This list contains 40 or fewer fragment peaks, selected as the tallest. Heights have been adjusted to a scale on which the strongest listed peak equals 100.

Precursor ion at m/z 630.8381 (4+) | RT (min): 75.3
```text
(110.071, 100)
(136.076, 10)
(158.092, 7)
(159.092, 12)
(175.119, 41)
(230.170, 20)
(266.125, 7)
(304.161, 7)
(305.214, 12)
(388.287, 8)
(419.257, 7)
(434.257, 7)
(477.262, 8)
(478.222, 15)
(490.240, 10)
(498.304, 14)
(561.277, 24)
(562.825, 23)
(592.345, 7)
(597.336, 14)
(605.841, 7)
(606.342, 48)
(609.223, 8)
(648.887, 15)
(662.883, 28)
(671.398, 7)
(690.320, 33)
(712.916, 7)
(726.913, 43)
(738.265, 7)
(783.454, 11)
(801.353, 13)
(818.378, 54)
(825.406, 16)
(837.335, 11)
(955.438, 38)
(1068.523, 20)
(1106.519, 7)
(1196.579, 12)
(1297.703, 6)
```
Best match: (tmtpro)-EK(tmtpro)EESIQLHQEAWER
Confidence in the match: secure
Modified residues: a TMTpro tag on the N-terminus and a TMTpro tag on K2; Monoisotopic mass: 2519.3265 Da; Precursor error: -1.3 ppm; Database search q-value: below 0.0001; Protein: Regulator of nonsense transcripts 2 (UPF2, Q9HAU5); Position in protein: 123-137; Taxon: Homo sapiens; Precursor neutral mass: 2519.323 Da
Interpreted peaks:
110.071 immonium H
158.092 y1-NH3
159.092 immonium W
175.119 y1
266.125 internal HQ
304.161 y2
305.214 whole tag
434.257 b1
478.222 y7(2+)
490.240 y3
498.304 b3(2+)
561.277 y4
562.825 b4(2+)
597.336 b5-H2O(2+)
606.342 b5(2+)
662.883 b6(2+)
690.320 y5
726.913 b7(2+)
783.454 b8(2+)
801.353 y6-NH3
818.378 y6
955.438 y7
1068.523 y8
1196.579 y9

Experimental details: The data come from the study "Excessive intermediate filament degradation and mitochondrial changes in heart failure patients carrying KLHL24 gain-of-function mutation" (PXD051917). Organism: Homo sapiens. Cleavage enzyme: trypsin. Setup: Orbitrap Exploris 480, HCD.